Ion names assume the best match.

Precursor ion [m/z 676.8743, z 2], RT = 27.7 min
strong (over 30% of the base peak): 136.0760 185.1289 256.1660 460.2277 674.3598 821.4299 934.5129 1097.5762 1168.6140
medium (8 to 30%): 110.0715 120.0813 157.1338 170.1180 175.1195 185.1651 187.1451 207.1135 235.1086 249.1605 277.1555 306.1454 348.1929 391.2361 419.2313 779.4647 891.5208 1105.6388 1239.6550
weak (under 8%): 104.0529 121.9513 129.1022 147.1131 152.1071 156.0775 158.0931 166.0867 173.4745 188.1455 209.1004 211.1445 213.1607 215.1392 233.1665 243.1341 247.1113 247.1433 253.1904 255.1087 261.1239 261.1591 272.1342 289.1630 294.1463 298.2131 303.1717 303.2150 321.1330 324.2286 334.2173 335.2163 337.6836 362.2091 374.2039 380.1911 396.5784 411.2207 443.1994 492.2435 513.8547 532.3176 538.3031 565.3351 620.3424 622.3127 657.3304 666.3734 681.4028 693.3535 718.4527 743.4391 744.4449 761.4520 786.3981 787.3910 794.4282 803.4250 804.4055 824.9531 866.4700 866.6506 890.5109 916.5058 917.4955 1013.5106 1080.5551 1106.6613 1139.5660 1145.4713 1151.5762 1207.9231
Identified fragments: [(175.1195, "y1"), (289.1630, "y2"), (460.2277, "y4"), (674.3598, "y5"), (337.6836, "y5++"), (821.4299, "y6"), (411.2207, "y6++"), (934.5129, "y7"), (1097.5762, "y8"), (1168.6140, "y9"), (1239.6550, "y10"), (185.1289, "b2"), (256.1660, "b3"), (419.2313, "b4"), (532.3176, "b5"), (158.0931, "y1-NH3"), (272.1342, "y2-NH3"), (443.1994, "y4-NH3"), (657.3304, "y5-NH3"), (804.4055, "y6-NH3"), (917.4955, "y7-NH3"), (1080.5551, "y8-NH3"), (157.1338, "a2"), (391.2361, "a4"), (207.1135, "int. AY-CO"), (233.1665, "int. LF-CO"), (235.1086, "int. AY"), (249.1605, "int. YL-CO"), (261.1591, "int. LF"), (277.1555, "int. YL"), (306.1454, "int. AAY"), (348.1929, "int. AYL"), (362.2091, "int. FK(hib)"), (120.0813, "imm F"), (136.0760, "imm Y")]
Best candidate: IAAYLFK(hib)GNNR
Reliability: strong, 90%
Other candidates: none
Modified residues: hydroxyisobutyrylation on K7
Chemical formula: C62H97N17O17
Theoretical neutral mass: 1351.7248 Da
Error: +6.8 ppm
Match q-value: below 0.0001
Residues whose order the peaks leave open: G8-N9

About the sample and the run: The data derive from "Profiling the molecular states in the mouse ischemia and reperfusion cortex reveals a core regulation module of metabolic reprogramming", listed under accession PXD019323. Taxon: Mus musculus. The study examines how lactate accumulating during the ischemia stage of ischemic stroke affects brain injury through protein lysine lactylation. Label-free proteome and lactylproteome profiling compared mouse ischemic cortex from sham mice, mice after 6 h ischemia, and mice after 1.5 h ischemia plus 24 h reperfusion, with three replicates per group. Digest: trypsin. Instrument: Q Exactive Plus (fragmentation by HCD).